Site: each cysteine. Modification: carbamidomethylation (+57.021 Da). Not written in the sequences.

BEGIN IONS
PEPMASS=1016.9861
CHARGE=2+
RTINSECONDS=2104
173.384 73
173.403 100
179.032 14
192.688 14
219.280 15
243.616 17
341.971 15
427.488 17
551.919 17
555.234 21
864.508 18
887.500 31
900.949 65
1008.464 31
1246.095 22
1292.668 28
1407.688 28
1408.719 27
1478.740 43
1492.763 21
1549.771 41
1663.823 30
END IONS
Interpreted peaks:
b5: 555.234
y16^2: 900.949
prec-NH3^2: 1008.464
y11: 1292.668
y12: 1407.688
y13: 1478.740
y14: 1549.771
y15: 1663.823
Putative peptide: MTHNAADAEDLVQETFLK (90%)
Molecular formula: C87H137N23O31S; Calculated mass: 2031.9572 Da; Precursor mass error: +0.2 ppm; Matched intensity: 42%; Bonds covered: 6 of 17; From protein: RNA polymerase sigma factor (sigR, A0A0D8FUK9); Residues the ladder does not order: M1-T2, A8-K18

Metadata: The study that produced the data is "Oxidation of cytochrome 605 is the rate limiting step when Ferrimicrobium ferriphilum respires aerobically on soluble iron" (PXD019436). The sample was taken from Ferrimicrobium acidiphilum DSM 19497. Experimental condition: run type: fraction series; strain: DSM 19497; material: cells; fraction: basic reverse phase fraction 08. enzyme=trypsin. The spectra come from Orbitrap Fusion, and fragmentation was by HCD.